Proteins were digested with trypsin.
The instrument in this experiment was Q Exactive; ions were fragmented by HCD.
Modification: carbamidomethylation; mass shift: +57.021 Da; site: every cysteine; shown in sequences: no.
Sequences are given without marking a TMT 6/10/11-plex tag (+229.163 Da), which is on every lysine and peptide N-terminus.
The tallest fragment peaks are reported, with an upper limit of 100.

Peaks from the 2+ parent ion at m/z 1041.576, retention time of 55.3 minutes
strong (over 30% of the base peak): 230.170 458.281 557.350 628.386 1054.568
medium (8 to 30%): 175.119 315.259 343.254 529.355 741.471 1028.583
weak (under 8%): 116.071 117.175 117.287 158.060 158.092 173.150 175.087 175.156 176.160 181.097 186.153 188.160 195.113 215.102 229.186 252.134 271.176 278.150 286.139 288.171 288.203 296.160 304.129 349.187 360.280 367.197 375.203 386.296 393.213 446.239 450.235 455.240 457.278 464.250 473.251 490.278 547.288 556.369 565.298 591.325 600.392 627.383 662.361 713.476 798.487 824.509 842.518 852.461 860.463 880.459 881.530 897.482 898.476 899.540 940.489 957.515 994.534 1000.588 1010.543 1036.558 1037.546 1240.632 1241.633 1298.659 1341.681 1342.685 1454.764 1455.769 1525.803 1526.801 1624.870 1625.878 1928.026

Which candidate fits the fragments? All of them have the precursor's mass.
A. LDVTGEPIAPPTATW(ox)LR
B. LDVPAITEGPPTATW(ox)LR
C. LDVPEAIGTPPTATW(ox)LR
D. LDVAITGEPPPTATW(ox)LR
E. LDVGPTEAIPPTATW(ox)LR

Option D. Matched fragment ions of the b and y series: 12 for A, 12 for B, 12 for C, 21 for D and 12 for E.

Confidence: 90%
Assigned peaks: 175.12 -> y1, 288.20 -> y2, 490.28 -> y3, 591.33 -> y4, 662.36 -> y5, 860.46 -> y7, 957.52 -> y8, 1054.57 -> y9, 1240.63 -> y11, 1341.68 -> y12, 1454.76 -> y13, 1525.80 -> y14, 1624.87 -> y15, 343.25 -> b1, 458.28 -> b2, 557.35 -> b3, 628.39 -> b4, 741.47 -> b5, 842.52 -> b6, 899.54 -> b7, 1028.58 -> b8, 158.09 -> y1-NH3, 271.18 -> y2-NH3, 473.25 -> y3-NH3, 940.49 -> y8-NH3, 1036.56 -> y9-H2O, 1037.55 -> y9-NH3, 824.51 -> b6-H2O, 881.53 -> b7-H2O, 315.26 -> a1, 529.36 -> a3, 600.39 -> a4, 713.48 -> a5, 1000.59 -> a8, 195.11 -> int. PP, 215.10 -> int. DV, 278.15 -> int. PPT-H2O, 286.14 -> int. DVA, 296.16 -> int. PPT, 304.13 -> int. TW(ox), 367.20 -> int. PPTA, 393.21 -> int. PPPT, 464.25 -> int. PPPTA, 565.30 -> int. PPPTAT, 230.17 -> cleaved tag, 1241.63 -> y11 13C, 1342.69 -> y12 13C, 1455.77 -> y13 13C, 1526.80 -> y14 13C, 1625.88 -> y15 13C